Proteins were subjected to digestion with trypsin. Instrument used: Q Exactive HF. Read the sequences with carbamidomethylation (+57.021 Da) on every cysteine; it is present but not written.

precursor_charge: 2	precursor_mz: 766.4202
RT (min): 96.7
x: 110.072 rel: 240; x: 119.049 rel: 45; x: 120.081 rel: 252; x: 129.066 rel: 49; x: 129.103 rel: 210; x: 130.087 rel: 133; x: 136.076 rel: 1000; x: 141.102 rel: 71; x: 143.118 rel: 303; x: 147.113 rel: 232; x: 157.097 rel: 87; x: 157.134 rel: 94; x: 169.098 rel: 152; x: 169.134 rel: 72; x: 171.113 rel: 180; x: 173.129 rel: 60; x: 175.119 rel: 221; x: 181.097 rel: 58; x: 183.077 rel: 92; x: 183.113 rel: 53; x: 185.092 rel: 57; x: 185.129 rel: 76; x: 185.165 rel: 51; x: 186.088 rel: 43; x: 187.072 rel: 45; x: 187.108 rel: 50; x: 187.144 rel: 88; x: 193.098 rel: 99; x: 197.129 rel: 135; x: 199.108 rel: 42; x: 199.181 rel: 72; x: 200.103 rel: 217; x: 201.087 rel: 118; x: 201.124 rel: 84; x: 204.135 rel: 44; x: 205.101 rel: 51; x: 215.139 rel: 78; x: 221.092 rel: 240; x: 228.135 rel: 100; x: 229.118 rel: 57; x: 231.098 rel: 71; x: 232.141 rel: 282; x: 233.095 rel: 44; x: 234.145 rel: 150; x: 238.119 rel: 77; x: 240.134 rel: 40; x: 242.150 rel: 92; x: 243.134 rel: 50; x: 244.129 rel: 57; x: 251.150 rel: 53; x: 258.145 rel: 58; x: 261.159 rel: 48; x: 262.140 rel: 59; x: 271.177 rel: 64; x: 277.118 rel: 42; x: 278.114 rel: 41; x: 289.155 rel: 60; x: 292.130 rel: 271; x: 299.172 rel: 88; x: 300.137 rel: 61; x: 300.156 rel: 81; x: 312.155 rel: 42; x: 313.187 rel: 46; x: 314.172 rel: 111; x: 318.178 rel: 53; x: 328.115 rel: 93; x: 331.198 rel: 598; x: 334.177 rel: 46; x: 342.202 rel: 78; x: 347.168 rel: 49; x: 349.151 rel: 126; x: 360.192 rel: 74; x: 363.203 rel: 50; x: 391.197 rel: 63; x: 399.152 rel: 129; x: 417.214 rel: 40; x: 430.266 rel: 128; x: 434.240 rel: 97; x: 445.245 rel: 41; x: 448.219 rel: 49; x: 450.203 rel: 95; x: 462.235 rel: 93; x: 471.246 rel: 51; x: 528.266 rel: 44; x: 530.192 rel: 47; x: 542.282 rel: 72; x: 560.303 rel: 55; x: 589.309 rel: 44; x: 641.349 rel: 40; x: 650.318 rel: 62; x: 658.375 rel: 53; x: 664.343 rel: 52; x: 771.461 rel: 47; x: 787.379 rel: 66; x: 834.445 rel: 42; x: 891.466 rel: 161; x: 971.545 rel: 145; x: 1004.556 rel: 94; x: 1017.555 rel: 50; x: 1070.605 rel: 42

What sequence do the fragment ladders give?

The neutral mass calculated from the precursor m/z 766.4202 and charge 2+ is 1530.826 Da.

y fragments, read from the C-terminus, starting with one water and one proton (19.018):
y1 147.113: +128.095 = K
y2 234.145: +87.032 = S
y3 331.198: +97.053 = P
y4 430.266: +99.068 = V
y6 658.375: +228.109 = perhaps D + L/I, or E + V, or M + P (order unknown)
y7 771.461: +113.086 = L/I
y9 971.545: +200.084 = perhaps A + E (order unknown)
y10 1070.605: +99.060 = V
Intact peptide (MH+) less the final y ion: 461.23 = residues left unassigned

The b ladder begins at 1.007 (a proton) and is read from the N-terminus:
b2 171.113: +170.106 = perhaps A + V, or G + L/I (order unknown)
b3 334.177: +163.064 = Y
b4 391.197: +57.020 = G
b5 462.235: +71.038 = A

The steps fix [170.106 Da]YGAV[200.084 Da]L[228.109 Da]VPSK, where a mass stands for residues that they leave open. Leu and Ile weigh the same, so both are written L.

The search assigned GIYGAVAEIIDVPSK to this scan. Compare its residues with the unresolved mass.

Gap 170.106 -> GI (170.106)
Gap 200.084 -> AE (200.080)
Gap 228.109 -> ID (228.111)
Its calculated mass is 1530.829 Da, and the precursor gives 1530.826.

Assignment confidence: confident, 99%
Annotation: 129.103 = y1-H2O, 130.087 = y1-NH3, 136.076 = imm. Y, 143.118 = a2, 147.113 = y1, 171.113 = b2, 228.135 = int GAV, 234.145 = y2, 242.150 = int AVA, 292.130 = int YGA, 299.172 = int GAVA, 300.156 = int VAE, 312.155 = int DVP, 313.187 = y3-H2O, 314.172 = y3-NH3, 331.198 = y3, 334.177 = b3, 342.202 = int IID, 363.203 = a4, 391.197 = b4, 430.266 = y4, 434.240 = a5, 462.235 = b5, 471.246 = int EIID, 528.266 = y5-NH3, 641.349 = y6-NH3, 658.375 = y6, 771.461 = y7, 971.545 = y9, 1070.605 = y10